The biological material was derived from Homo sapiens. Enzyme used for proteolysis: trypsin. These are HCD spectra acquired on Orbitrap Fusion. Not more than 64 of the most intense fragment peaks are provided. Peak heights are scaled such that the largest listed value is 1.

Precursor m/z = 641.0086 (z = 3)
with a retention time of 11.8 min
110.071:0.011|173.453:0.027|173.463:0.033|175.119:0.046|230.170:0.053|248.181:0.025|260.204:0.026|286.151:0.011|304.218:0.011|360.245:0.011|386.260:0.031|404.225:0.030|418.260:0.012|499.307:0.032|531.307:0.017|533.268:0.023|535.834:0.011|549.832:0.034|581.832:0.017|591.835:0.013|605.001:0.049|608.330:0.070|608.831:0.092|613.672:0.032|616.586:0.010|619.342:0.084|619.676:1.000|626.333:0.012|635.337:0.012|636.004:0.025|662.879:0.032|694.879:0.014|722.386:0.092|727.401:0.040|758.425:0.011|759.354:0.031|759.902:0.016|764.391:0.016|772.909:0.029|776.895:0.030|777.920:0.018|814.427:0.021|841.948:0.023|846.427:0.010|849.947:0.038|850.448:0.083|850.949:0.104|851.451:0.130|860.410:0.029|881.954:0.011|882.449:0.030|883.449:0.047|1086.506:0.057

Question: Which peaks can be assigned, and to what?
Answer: 175.12 [y1] | 404.23 [y3] | 533.27 [y4] | 860.41 [y7] | 1086.51 [y9] | 722.39 [y10^2+] | 772.91 [y11^2+] | 418.26 [b3^2+] | 531.31 [b5^2+] | 581.83 [b6^2+] | 694.88 [b8^2+] | 286.15 [y2-17] | 764.39 [y11-17^2+] | 619.68 [p-64^3+] | 635.34 [p-17^3+] | 230.17 [tag ion]

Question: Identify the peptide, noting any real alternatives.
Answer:
1. [TMT6plex]-M[Oxidation]TK[TMT6plex]PETPEETQR	99%

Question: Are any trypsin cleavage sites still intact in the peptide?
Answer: Zero.